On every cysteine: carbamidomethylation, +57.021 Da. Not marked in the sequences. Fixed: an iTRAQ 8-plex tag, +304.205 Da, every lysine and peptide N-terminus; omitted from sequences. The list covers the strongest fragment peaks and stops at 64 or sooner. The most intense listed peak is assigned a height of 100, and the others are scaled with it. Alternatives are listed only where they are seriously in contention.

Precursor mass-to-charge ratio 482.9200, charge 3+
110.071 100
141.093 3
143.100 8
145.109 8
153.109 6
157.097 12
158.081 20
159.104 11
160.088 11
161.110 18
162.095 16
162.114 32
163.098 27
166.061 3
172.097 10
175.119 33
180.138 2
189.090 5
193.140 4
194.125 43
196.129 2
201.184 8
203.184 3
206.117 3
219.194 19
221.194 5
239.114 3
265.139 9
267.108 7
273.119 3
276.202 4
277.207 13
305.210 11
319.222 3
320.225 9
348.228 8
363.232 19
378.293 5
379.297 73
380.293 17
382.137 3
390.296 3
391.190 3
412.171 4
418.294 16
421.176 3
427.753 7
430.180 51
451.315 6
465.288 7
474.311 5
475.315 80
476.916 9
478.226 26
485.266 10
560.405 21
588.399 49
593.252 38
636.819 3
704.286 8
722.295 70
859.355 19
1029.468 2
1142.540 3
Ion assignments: 110.071 immonium H, 175.119 y1, 239.114 int HE-CO, 267.108 int HE, 273.119 y2-NH3, 305.210 cleaved tag, 363.232 b4²⁺, 382.137 int HED, 390.296 a1, 391.190 y3, 418.294 b1, 421.176 y7-H2O²⁺, 427.753 b5²⁺, 430.180 y7²⁺, 475.315 b2, 476.916 precursor-H2O³⁺, 478.226 y4, 485.266 b6²⁺, 560.405 a3, 588.399 b3, 593.252 y5, 636.819 b9²⁺, 704.286 y6-H2O, 722.295 y6, 859.355 y7, 1029.468 y9
Candidate: LGIHEDSTN(deam)R, firm
PTMs: deamidation on N9 | Chemical formula: C53[13C]7H99N18[15N]O22 | Monoisotopic mass: 1445.7417 Da | Precursor error: -2.5 ppm | Intensity explained: 57% | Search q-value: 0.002 | Organism: Phaeodactylum tricornutum | Observed mass: 1445.738 Da

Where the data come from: The sample was prepared from Phaeodactylum tricornutum. Sample conditions: material: cells. The proteins underwent trypsin digestion. Acquisition was done on LTQ Orbitrap Velos.